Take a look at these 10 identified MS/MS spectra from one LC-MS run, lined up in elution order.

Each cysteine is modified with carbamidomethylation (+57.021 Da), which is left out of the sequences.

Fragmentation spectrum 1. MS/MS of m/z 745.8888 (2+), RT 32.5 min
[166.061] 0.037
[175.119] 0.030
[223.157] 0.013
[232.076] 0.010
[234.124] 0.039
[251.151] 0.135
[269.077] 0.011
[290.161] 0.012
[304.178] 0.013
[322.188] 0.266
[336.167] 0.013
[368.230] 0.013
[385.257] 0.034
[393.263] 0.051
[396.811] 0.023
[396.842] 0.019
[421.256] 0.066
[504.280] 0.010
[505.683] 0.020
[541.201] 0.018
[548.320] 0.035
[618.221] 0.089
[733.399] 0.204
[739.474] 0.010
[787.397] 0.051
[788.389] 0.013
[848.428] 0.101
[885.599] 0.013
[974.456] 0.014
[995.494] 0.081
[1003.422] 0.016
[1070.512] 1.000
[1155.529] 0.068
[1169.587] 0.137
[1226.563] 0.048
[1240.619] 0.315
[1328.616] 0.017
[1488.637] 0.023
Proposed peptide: IHAVPGEGPEELSR (prob. 90%)
Peak identities: 1070.512: y10, 1240.619: y12, 322.188: b3, 1169.587: y11, 251.151: b2, 421.256: b4, 393.263: a4, 787.397: y7, 175.119: y1, 223.157: a2, 304.178: b3-18, 504.280: y4
Likely also present: ACGGEHHCTACFDGQYPIR, 3+, precursor 745.98. Ions: 232.076: b2, 385.257: y3, 548.320: y4, 733.399: y6, 848.428: y7, 995.494: y8, 1155.529: y9, 1226.563: y10

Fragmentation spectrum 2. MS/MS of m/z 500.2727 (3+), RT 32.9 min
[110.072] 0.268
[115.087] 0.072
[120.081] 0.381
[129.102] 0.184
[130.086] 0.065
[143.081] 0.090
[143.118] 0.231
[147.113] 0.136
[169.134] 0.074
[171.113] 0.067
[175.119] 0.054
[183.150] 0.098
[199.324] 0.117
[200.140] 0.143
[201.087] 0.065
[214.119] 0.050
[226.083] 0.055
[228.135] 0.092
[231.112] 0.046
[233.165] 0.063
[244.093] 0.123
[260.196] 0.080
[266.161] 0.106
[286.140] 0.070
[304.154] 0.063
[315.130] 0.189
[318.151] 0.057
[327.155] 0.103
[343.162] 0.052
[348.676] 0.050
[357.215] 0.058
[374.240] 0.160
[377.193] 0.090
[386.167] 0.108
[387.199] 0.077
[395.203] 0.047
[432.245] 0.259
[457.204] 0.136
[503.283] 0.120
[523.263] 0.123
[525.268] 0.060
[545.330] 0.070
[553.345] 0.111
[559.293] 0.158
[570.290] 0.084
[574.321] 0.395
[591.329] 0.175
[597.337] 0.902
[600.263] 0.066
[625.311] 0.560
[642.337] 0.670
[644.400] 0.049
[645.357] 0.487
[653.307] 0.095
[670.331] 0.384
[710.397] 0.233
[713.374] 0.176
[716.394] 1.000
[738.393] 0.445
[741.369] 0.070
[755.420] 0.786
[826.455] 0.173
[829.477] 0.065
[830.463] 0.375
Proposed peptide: HKEQFIAAAENIK (prob. 99%)
Peak identities: 716.394: y7, 642.337: a5, 645.357: y6, 574.321: y5, 670.331: b5, 120.081: Imm-F, 110.072: Imm-H, 315.130: internal AEN, 129.102: y1-18, 374.240: y3, 147.113: y1, 523.263: b4, 503.283: y4, 386.167: internal AAEN, 266.161: b2, 327.155: b5-17^2+, 653.307: b5-17, 377.193: b3-18, 260.196: y2, 130.086: y1-17, 829.477: y8, 357.215: y3-17, 343.162: internal AAAE, 214.119: internal AAA, 395.203: b3

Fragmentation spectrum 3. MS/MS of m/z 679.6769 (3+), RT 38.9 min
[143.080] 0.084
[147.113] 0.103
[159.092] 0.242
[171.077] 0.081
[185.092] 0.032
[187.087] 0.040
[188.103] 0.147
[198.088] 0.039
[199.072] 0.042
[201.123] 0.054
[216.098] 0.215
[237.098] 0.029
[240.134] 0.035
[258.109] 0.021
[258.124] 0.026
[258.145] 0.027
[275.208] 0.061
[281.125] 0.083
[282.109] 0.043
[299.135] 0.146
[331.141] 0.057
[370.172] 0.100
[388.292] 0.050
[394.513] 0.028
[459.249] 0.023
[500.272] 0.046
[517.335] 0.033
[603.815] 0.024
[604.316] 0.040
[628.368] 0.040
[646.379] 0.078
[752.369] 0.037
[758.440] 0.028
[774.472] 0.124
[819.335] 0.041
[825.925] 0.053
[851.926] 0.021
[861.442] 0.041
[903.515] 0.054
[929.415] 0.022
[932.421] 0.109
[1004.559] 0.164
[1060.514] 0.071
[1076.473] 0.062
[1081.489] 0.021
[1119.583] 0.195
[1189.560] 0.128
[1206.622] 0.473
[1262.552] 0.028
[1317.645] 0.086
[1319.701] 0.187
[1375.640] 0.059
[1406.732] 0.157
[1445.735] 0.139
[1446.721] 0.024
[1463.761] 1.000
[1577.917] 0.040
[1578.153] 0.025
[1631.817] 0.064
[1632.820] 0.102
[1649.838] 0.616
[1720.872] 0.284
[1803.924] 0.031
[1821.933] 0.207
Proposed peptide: NTTAWGSLSDTEKEELKK (prob. 99%)
Peak identities: 1463.761: y13, 1649.838: y14, 1206.622: y10, 1720.872: y15, 159.092: Imm-W, 216.098: b2, 1821.933: y16, 1119.583: y9, 1319.701: y11, 1004.559: y8, 1406.732: y12, 188.103: a2, 299.135: b3-18, 774.472: y6, 147.113: y1, 1632.820: y14-17, 370.172: b4-18, 646.379: y5, 1631.817: y14-18, 275.208: y2, 331.141: internal WGS, 201.123: internal SL, 903.515: y7, 388.292: y3, 500.272: internal KEEL, 199.072: b2-17, 628.368: y5-18, 198.088: b2-18, 240.134: internal EK-18, 517.335: y4, 1803.924: y16-18, 258.145: internal EK, 258.124: internal AW, 603.815: y10^2+, 1446.721: y13-17

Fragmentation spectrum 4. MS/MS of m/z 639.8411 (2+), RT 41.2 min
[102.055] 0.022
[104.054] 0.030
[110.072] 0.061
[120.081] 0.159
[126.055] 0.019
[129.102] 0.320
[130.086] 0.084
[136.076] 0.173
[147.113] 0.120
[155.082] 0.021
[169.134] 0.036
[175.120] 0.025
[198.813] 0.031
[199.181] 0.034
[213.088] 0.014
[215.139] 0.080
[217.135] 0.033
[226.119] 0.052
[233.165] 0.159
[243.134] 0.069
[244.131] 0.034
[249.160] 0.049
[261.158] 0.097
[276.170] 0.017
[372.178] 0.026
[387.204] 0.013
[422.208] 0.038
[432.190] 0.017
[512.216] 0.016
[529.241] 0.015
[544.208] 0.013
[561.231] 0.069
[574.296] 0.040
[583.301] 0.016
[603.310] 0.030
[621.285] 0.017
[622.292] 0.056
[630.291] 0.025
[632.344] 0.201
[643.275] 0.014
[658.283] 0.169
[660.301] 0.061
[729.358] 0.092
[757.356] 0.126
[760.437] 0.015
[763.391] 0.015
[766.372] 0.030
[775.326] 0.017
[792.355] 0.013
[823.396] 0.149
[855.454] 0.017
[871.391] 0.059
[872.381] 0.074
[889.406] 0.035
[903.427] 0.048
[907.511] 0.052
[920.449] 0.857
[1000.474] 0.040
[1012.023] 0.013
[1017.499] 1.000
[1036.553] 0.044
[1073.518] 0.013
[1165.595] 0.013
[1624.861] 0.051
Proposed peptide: IEEFKPLSGMK (prob. 99%)
Peak identities: 129.102: y1-18, 632.344: y6, 120.081: Imm-F, 147.113: y1, 130.086: y1-17, 215.139: a2, 243.134: b2, 907.511: y8, 1036.553: y9, 574.296: y10-18^2+, 422.208: y4, 104.054: Imm-M, 372.178: b3, 102.055: Imm-E, 583.301: y10^2+, 760.437: y7, 1165.595: y10

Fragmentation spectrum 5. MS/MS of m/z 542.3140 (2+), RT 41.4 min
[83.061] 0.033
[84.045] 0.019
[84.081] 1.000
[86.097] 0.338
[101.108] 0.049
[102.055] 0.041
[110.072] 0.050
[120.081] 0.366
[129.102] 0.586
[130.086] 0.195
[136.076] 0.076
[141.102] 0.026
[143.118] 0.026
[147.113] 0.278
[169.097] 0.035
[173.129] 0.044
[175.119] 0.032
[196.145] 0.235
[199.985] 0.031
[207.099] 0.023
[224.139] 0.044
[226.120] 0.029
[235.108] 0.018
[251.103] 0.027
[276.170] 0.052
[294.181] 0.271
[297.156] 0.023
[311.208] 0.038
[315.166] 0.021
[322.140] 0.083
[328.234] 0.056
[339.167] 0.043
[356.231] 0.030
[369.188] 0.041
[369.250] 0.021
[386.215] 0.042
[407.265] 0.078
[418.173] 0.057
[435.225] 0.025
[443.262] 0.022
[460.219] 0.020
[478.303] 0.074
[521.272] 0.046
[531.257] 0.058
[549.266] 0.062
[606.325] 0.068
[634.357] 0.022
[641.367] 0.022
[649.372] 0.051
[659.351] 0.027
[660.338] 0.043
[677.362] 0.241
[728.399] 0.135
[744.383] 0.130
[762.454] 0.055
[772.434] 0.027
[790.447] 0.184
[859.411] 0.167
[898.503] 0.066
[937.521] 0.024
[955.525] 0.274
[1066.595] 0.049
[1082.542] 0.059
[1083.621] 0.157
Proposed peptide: KGGISYALFK (prob. 99%)
Peak identities: 84.081: Imm-K-17, 129.102: y1-18, 120.081: Imm-F, 86.097: Imm-L/I, 147.113: y1, 955.525: y9, 294.181: y2, 677.362: b7, 130.086: y1-17, 790.447: b8, 1083.621: precursor, 728.399: y6, 322.140: internal SYA, 407.265: y3, 136.076: Imm-Y, 478.303: y4, 606.325: b6, 898.503: y8, 328.234: a4, 762.454: a8, 276.170: y2-18, 649.372: a7, 101.108: a1, 660.338: b7-17, 169.097: b2-17, 356.231: b4, 226.120: b3-17, 659.351: b7-18, 251.103: internal SY, 772.434: b8-18, 435.225: internal ISYA, 937.521: b9, 641.367: y5, 443.262: b5, 315.166: internal GGIS, 235.108: internal YA

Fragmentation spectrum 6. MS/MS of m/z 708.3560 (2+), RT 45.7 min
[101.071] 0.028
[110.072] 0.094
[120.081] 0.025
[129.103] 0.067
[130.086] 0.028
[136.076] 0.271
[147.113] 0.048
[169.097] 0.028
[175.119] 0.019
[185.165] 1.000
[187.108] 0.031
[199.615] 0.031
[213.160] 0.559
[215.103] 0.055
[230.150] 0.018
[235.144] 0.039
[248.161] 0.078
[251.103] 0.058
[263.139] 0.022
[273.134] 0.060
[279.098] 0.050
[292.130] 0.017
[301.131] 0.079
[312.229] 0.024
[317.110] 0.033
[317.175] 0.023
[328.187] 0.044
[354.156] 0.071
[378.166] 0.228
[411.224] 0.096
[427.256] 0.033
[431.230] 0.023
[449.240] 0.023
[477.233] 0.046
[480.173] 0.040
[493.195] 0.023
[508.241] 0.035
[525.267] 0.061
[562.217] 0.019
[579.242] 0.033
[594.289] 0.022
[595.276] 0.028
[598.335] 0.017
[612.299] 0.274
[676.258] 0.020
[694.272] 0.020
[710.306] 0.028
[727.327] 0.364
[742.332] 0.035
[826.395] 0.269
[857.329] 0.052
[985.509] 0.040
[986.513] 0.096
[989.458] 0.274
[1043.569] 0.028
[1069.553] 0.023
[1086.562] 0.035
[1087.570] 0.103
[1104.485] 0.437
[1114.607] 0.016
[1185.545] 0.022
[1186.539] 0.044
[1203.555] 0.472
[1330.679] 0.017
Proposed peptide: VIVDYVDSNYTK (prob. 99%)
Peak identities: 185.165: a2, 213.160: b2, 1203.555: y10, 1104.485: y9, 727.327: y6, 612.299: y5, 989.458: y8, 136.076: Imm-Y, 826.395: y7, 378.166: internal VDY, 411.224: y3, 248.161: y2, 129.103: y1-18, 525.267: y4, 251.103: internal DY-28, 215.103: internal VD, 279.098: internal DY, 147.113: y1, 477.233: internal VDYV, 328.187: internal IVD, 1186.539: y10-17, 480.173: internal DSNY, 235.144: internal YV-28, 508.241: y4-17, 427.256: b4, 317.110: internal DSN, 187.108: internal VD-28, 595.276: y5-17, 710.306: y6-17, 130.086: y1-17, 312.229: b3, 493.195: internal DYVD, 1185.545: y10-18, 594.289: y5-18, 263.139: internal YV, 230.150: y2-18

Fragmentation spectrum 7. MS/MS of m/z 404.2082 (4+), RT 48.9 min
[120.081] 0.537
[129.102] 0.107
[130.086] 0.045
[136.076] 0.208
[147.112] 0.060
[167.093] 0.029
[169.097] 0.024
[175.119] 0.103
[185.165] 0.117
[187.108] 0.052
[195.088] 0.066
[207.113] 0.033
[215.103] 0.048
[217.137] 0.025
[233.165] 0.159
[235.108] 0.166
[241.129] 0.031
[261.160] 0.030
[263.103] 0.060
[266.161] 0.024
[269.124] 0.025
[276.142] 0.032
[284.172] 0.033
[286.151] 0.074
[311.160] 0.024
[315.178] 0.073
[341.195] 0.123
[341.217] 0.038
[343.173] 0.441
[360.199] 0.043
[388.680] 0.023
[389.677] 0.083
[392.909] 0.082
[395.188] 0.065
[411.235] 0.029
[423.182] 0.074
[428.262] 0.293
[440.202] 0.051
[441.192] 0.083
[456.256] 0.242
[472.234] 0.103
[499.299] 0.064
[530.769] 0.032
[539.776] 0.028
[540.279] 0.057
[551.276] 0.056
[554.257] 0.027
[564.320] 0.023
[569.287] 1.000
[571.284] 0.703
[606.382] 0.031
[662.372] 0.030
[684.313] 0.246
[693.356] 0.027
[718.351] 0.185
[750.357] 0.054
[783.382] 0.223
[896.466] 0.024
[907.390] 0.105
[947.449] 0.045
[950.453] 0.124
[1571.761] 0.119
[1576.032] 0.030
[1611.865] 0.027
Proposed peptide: REGIDFIVDPMGHK (prob. 99%)
Peak identities: 569.287: y5, 571.284: b5, 120.081: Imm-F, 343.173: b3, 428.262: a4, 684.313: y6, 456.256: b4, 783.382: y7, 718.351: b6, 235.108: internal DF-28, 233.165: internal FI-28, 341.195: y3, 129.102: y1-18, 472.234: y4, 423.182: internal PMGH, 286.151: b2, 315.178: a3, 195.088: internal GH, 263.103: internal DF, 147.112: y1, 187.108: internal VD-28, 215.103: internal VD, 130.086: y1-17, 284.172: y2, 261.160: internal FI, 167.093: internal GH-28, 554.257: b5-17, 269.124: b2-17, 896.466: y8, 266.161: y2-18

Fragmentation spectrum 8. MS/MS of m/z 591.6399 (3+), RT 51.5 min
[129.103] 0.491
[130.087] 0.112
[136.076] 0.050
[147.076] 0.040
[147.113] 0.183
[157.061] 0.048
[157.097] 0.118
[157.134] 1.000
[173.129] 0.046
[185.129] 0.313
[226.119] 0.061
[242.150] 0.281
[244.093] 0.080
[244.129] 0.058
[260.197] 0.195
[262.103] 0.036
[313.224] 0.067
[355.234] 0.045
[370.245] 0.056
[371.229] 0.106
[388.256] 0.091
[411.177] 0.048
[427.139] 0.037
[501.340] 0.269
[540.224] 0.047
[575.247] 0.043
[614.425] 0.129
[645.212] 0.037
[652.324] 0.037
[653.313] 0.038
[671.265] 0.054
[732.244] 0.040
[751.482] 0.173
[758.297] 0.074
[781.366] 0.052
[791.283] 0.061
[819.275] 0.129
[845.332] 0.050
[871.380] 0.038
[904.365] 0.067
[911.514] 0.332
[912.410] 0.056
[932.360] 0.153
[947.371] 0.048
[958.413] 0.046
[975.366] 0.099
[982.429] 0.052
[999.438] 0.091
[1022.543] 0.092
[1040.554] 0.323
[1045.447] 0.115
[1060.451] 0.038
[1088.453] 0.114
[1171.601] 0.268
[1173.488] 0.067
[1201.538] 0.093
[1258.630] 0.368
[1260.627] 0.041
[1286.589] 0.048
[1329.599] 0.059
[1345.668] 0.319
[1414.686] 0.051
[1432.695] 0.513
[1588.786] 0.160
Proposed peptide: AIGVSSSMECHILQLK (prob. 99%)
Peak identities: 157.134: a2, 1432.695: y12, 129.103: y1-18, 1258.630: y10, 911.514: y7, 1040.554: y8, 1345.668: y11, 185.129: b2, 242.150: b3, 501.340: y4, 1171.601: y9, 260.197: y2, 147.113: y1, 751.482: y6, 1588.786: y14, 614.425: y5, 157.097: internal GV, 130.087: y1-17, 371.229: y3-17, 1022.543: y8-18, 388.256: y3, 244.093: internal SSS-18, 226.119: internal GVS-18, 244.129: internal GVS, 370.245: y3-18, 1414.686: y12-18, 540.224: internal ECHI, 355.234: internal ILQ, 427.139: internal ECH, 262.103: internal SSS

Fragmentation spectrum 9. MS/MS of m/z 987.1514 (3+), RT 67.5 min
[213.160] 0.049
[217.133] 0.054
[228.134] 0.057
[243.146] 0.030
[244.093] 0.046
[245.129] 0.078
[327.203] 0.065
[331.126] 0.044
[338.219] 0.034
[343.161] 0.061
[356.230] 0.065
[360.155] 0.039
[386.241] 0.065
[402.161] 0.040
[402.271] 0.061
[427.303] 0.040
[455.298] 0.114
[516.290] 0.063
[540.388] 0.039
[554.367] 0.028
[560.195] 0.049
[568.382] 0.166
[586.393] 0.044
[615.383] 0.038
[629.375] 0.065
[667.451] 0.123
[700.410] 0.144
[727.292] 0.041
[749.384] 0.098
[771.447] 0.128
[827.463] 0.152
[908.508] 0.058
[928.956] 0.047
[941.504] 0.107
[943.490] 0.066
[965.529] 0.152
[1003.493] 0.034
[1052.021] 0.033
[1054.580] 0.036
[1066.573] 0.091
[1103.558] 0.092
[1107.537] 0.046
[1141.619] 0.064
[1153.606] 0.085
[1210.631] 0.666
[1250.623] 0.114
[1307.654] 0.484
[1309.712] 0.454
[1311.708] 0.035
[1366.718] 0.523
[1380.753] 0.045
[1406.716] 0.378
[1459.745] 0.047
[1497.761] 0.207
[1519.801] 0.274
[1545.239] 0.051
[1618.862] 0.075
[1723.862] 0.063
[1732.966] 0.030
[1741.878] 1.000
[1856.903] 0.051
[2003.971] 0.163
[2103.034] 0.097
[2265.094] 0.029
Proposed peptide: IASNENDIVFDPFMGVGSTGHAALNLNR (prob. 99%)
Peak identities: 1741.878: y17, 1210.631: y12, 1366.718: y14, 1309.712: y13, 1497.761: y15, 2003.971: y19, 965.529: y9, 700.410: y6, 771.447: y7, 749.384: y15^2+, 2103.034: y20, 1066.573: y10, 1153.606: y11, 245.129: internal PF, 629.375: y5, 516.290: y4, 1723.862: y17-18, 343.161: internal NDI, 908.508: y8, 228.134: internal LN, 217.133: internal PF-28, 1856.903: y18, 213.160: internal IV, 928.956: y18^2+, 244.093: internal NE, 331.126: internal SNE, 727.292: b7-17, 402.161: internal ASNE, 360.155: internal FDP, 1052.021: y20^2+
Likely also present: KNIVIVGFDATDDAIAAIK, 2+, precursor 987.55. Ions: 243.146: b2, 356.230: b3, 402.271: y4, 455.298: b4, 568.382: b5, 586.393: y6, 667.451: b6, 1103.558: y11, 1250.623: y12, 1307.654: y13, 1406.716: y14, 1459.745: b14, 1519.801: y15, 1618.862: y16

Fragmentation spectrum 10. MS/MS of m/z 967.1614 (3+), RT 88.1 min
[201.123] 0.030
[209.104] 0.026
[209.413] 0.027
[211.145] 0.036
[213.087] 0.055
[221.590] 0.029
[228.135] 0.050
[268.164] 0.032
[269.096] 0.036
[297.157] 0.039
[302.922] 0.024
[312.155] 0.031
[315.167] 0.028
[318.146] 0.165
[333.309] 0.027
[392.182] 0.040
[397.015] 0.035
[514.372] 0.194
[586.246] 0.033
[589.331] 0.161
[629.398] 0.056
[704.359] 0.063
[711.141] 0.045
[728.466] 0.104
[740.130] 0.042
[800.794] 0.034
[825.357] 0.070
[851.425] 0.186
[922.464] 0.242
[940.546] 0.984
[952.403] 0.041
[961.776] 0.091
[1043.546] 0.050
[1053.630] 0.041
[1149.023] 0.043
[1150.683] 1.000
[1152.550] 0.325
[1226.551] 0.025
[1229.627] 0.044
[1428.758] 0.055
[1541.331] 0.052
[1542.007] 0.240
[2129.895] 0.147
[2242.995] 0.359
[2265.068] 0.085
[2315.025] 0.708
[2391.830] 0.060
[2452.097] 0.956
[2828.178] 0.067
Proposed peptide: INSITESSFSEYLDYPLPDVDLLIR (prob. 90%)
Peak identities: 1150.683: y10, 940.546: y8, 514.372: y4, 728.466: y6, 629.398: y5, 228.135: b2, 1053.630: y9, 392.182: internal YLD, 297.157: b3-18, 312.155: internal PDV, 315.167: b3

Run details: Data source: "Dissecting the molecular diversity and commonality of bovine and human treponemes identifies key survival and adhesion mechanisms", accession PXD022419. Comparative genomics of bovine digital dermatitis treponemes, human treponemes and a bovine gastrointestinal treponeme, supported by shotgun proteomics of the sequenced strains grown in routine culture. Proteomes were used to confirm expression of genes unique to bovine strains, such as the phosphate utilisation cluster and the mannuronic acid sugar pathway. Experimental condition: organism: Treponema phagedenis; material: cell pellet. Digest: trypsin. MS/MS acquired on Q Exactive.